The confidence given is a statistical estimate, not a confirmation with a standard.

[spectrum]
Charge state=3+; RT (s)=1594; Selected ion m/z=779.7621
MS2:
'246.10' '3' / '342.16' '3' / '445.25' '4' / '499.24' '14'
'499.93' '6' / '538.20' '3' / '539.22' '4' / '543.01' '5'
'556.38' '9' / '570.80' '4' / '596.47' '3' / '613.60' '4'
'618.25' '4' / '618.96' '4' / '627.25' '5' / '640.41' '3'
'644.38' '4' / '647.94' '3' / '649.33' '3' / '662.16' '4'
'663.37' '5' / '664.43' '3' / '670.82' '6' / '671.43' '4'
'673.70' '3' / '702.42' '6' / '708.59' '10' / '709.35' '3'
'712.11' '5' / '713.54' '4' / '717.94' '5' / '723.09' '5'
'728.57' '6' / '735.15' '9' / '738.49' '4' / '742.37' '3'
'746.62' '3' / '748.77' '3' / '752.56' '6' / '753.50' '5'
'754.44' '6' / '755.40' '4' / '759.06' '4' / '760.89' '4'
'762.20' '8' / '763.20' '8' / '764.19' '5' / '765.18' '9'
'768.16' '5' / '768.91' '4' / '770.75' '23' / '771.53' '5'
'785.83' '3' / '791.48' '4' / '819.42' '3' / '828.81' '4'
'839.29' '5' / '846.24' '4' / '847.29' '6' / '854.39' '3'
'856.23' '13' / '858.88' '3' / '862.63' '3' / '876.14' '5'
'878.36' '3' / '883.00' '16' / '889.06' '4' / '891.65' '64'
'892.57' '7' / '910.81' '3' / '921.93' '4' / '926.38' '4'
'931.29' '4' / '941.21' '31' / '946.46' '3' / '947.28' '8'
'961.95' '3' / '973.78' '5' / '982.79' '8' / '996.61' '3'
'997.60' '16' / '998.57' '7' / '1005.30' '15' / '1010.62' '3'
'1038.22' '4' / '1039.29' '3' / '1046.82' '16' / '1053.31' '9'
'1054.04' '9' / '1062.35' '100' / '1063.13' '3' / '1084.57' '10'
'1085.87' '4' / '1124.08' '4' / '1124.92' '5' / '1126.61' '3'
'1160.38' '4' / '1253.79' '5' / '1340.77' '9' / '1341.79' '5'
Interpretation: TINQVAELRDLSPQQAQAQKV, high
Modifications: none | Chemical formula: C99H169N31O34 | Theoretical neutral mass: 2336.2448 Da | Error: +8.4 ppm | Matched intensity: 49% | Cleavages seen: 11 of 20 | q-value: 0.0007 | Protein match: Small ribosomal subunit protein uS5 (rpsE, Q4AAF7) | Residues: 196-216 | Taxon: Mesomycoplasma hyopneumoniae | Residues the ladder does not order: T1-I2, E7-L8, R9-L11, P13-Q15, A16-Q17, A18-Q19, K20-V21
Peak annotations:
| m/z | ion |
|---|---|
| 1062.35 | y19++ |
| 891.65 | y16++ |
| 941.21 | y17++ |
| 997.60 | y9 |
| 1046.82 | b19++ |
| 1005.30 | y18++ |
| 499.24 | y9++ |
| 856.23 | y15++ |
| 708.59 | y19+++ |
| 1084.57 | y10 |
| 1340.77 | b12 |
| 735.15 | y13++ |
| 556.38 | b5 |
| 1053.31 | y19-H2O++ |
| 947.28 | b17++ |
| 998.57 | y9 isotope |
| 1253.79 | b11 |
| 1341.79 | b12 isotope |
| 445.25 | y4 |
| 644.38 | y6 |
| 246.10 | y2 |

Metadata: Species in the dataset: Mesomycoplasma hyopneumoniae J and Mesomycoplasma hyopneumoniae 7448. Recorded for this sample: strain: 7448; treatment: control (no stress). The digestion used trypsin. Instrument: LTQ Orbitrap Elite, CID. The fragment scans are low resolution (about ±0.5 m/z).